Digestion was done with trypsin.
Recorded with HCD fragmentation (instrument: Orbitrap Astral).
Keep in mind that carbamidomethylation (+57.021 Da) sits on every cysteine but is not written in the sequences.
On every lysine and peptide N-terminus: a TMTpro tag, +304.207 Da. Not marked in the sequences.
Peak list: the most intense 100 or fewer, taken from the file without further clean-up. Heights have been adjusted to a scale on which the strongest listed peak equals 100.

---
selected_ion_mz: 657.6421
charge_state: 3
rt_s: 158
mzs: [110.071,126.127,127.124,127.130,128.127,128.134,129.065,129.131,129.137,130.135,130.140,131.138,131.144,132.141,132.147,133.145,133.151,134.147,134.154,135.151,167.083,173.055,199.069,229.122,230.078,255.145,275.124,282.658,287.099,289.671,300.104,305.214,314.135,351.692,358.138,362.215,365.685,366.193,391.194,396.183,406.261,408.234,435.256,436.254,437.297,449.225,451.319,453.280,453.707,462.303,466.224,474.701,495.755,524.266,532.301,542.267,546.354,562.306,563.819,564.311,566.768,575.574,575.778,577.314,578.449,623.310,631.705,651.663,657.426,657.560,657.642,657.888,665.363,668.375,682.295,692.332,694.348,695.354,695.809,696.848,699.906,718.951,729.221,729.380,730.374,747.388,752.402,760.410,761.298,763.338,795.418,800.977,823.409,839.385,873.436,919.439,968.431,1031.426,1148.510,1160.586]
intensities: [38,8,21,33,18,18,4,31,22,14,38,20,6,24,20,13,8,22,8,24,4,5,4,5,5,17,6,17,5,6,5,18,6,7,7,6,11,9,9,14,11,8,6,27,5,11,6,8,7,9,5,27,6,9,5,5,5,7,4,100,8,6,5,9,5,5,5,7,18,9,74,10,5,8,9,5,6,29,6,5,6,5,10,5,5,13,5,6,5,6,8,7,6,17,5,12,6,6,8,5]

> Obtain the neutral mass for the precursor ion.
The expression (m/z − 1.00728) × 3 evaluates to 1969.904 Da.

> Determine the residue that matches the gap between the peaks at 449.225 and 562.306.
Here the gap is 113.081, a match for leucine or isoleucine (L/I) with its residue mass of 113.084.

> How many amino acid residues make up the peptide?
A total of 17 residues.

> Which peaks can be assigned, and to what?
564.311 → b2
657.642 → prec+++
130.140 → reporter ion
110.071 → imm. H
127.130 → reporter ion
129.131 → reporter ion
695.354 → b3
436.254 → b1
135.151 → reporter ion
132.141 → reporter ion
134.147 → reporter ion
129.137 → reporter ion
127.124 → reporter ion
132.147 → reporter ion
131.138 → reporter ion
305.214 → tag ion
128.134 → reporter ion
128.127 → reporter ion
255.145 → y2
130.135 → reporter ion
747.388 → y8
133.145 → reporter ion
919.439 → y10
449.225 → y4
795.418 → a4
1148.510 → y13
126.127 → reporter ion
134.154 → reporter ion
133.151 → reporter ion
358.138 → int(QGGD)
562.306 → y5
131.144 → reporter ion
823.409 → b4
230.078 → int(GGD)
287.099 → int(GGDG)

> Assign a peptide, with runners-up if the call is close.
MQMQGGDGDGGALGHHV
Estimated probability: 99%

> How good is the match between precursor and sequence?
The theoretical value, m/z 657.6426, yields a relative error of -0.7 ppm.

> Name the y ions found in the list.
y2, y4, y5, y8, y10 and y13.

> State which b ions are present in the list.
b1, b2, b3 and b4.